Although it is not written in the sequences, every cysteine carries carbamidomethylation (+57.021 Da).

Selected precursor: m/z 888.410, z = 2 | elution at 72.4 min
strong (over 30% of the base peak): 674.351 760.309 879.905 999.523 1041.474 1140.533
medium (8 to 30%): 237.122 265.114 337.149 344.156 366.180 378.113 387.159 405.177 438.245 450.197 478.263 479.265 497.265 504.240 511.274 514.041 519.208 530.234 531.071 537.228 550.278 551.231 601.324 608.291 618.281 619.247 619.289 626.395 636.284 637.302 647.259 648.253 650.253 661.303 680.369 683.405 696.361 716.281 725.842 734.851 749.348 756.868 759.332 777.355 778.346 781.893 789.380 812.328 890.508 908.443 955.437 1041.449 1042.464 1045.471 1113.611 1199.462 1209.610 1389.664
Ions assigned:
y4: 478.263
y9: 1041.474
y10 +V: 1140.533
b2 +TY: 265.114
b4 +AN: 450.197
b5 +S: 537.228
b6 +V: 636.284
b5-H2O: 519.208
b6-H2O: 618.281
a2: 237.122
prec-NH3 2+: 879.905
DMM internal: 378.113
Assignment: TYANSVVSDMMVSIMK, probable
Molecular formula: C75H126N18O25S3
Monoisotopic mass: 1774.8304 Da
Matched intensity: 25%
Bonds covered: 6 of 15
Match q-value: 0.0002
Neutral mass: 1774.805 Da
Cleavage: one end was not made by the enzyme
Order taken from the database: T1-Y2, A3-N4, S8-V12, S13-K16

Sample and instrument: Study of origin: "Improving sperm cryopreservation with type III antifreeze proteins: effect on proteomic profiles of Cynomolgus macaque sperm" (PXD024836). Washed sperm were sonicated in lysis buffer, and protein was quantified by BCA and digested with trypsin. Peptides were separated on a 25 cm C18 column with a nanoElute UHPLC and analysed label-free on a timsTOF Pro in PASEF mode. Conditions of this sample: organism: Macaca fascicularis; material: sperm. Cleavage enzyme: trypsin. MS instrument: timsTOF Pro.